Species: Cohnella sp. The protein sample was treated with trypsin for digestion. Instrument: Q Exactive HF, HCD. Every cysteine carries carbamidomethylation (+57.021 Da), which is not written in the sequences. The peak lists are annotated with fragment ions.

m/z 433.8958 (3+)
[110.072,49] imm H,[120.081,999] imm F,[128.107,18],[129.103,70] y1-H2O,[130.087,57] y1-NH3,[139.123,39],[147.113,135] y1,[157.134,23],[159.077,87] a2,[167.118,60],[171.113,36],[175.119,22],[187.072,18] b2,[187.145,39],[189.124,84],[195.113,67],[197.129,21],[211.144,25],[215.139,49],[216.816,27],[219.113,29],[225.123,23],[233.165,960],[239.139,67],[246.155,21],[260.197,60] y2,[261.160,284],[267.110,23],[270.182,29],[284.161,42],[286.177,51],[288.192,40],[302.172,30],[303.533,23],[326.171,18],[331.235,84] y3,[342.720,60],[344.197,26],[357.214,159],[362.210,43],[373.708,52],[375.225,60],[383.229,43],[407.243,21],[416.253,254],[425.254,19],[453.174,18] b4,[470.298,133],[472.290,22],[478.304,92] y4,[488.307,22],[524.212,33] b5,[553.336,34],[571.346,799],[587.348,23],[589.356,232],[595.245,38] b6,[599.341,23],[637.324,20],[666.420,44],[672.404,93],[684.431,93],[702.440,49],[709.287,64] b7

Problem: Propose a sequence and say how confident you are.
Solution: DAEHAANLFALK
Reliability: 99%
Alternatives: none found

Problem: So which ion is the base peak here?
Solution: The annotation at m/z 120.081 is imm F, which stands for the immonium ion of phenylalanine.